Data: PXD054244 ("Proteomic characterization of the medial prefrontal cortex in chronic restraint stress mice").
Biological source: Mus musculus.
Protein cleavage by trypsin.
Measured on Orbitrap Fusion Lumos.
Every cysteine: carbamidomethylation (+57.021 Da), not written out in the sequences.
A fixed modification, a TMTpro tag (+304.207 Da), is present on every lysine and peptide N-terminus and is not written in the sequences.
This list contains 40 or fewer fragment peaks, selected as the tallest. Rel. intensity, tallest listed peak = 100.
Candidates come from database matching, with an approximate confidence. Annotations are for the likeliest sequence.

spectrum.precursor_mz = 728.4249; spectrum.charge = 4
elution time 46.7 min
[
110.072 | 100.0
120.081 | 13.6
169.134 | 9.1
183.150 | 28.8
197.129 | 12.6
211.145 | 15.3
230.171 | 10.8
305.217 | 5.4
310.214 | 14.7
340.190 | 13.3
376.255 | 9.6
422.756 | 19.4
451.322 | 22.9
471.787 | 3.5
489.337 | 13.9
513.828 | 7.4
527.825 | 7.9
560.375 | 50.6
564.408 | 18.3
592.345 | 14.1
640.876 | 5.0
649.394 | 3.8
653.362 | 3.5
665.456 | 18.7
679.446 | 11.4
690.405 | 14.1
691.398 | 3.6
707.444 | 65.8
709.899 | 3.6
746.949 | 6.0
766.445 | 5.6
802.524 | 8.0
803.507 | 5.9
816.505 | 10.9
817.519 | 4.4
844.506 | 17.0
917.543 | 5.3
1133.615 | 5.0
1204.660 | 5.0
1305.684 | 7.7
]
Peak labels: 110.072 = Imm-H | 120.081 = Imm-F | 169.134 = PV-CO internal | 183.150 = PI-CO internal | 197.129 = PV internal | 211.145 = PI internal | 305.217 = tag ion | 310.214 = PVL internal | 340.190 = PIE internal | 376.255 = b1 | 422.756 = b5 2+ | 451.322 = y1 | 489.337 = b2 | 527.825 = b7 2+ | 560.375 = b3 | 564.408 = y2 | 592.345 = b8 2+ | 640.876 = b9 2+ | 649.394 = PIEPVL internal | 653.362 = y9 2+ | 665.456 = y3 | 679.446 = a4 | 690.405 = b10 2+ | 707.444 = b4 | 709.899 = y10 2+ | 746.949 = b11 2+ | 766.445 = y11 2+ | 802.524 = y4 | 816.505 = a5 | 844.506 = b5 | 917.543 = y5 | 1133.615 = y7 | 1204.660 = y8
Rank 1: ALAFHPIEPVLITASEDHTLK, firm
PTMs: only the fixed ones
Elemental formula: C122[13C]14H218N28[15N]4O37
Calculated mass: 2909.6512 Da
Precursor mass error: +6.6 ppm
Matched intensity: 93%
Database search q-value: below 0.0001
Protein's organism: Mus musculus
Measured neutral mass: 2909.670 Da
Order taken from the database: P6-I7, S15-E16